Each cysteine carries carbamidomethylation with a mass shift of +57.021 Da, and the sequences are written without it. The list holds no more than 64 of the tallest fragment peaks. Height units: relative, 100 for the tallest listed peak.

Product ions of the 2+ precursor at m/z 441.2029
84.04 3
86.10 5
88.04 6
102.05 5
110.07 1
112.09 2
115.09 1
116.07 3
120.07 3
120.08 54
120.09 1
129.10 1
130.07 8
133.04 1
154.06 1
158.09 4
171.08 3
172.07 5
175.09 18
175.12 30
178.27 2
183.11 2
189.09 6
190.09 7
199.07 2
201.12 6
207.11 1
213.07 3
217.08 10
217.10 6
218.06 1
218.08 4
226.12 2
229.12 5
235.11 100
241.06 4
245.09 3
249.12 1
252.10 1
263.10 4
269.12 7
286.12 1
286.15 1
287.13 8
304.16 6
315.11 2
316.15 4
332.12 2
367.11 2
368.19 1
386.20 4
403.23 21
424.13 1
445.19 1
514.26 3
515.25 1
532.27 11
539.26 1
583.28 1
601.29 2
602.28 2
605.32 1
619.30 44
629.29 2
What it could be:
1) DFSEVER (very high, 99%)
PTMs: none
Theoretical neutral mass: 880.3927 Da
Cleavages seen: 5 of 6
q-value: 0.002
From protein: Plasminogen activator inhibitor 1 (SERPINE1, P05121)
Position in protein: 148-154
Organism: Homo sapiens
Neutral mass: 880.391 Da
Specificity: one end was not made by the enzyme
Stretches of unproven order: D1-F2
Fragment assignments: 175.12 -> y1; 304.16 -> y2; 403.23 -> y3; 532.27 -> y4; 619.30 -> y5; 263.10 -> b2; 158.09 -> y1-NH3; 286.15 -> y2-H2O; 287.13 -> y2-NH3; 386.20 -> y3-NH3; 514.26 -> y4-H2O; 601.29 -> y5-H2O; 602.28 -> y5-NH3; 245.09 -> b2-H2O; 332.12 -> b3-H2O; 88.04 -> a1; 235.11 -> a2; 189.09 -> internal SE-CO; 199.07 -> internal SE-H2O; 201.12 -> internal EV-CO; 217.08 -> internal SE; 229.12 -> internal EV; 316.15 -> internal SEV; 445.19 -> internal SEVE; 84.04 -> Imm-E-H2O; 102.05 -> Imm-E; 112.09 -> Imm-R-NH3; 120.08 -> Imm-F

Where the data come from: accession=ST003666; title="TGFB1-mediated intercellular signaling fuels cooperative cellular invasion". Organism(s): Homo sapiens. The study asks how leader and follower cell subpopulations, isolated from a collectively invading cancer cell population by image-guided selection (SaGA), communicate during cooperative invasion. Conditioned media from the two subpopulations were compared by label-free proteomics to define differences in their secreted proteins. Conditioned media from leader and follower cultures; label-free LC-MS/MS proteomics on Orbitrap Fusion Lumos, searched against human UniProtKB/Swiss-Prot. Conditions of this sample: material: conditioned medium; strain: follower subpopulation. Proteolysis: trypsin. Recorded with HCD fragmentation (instrument: Thermo Orbitrap Fusion Lumos Tribrid).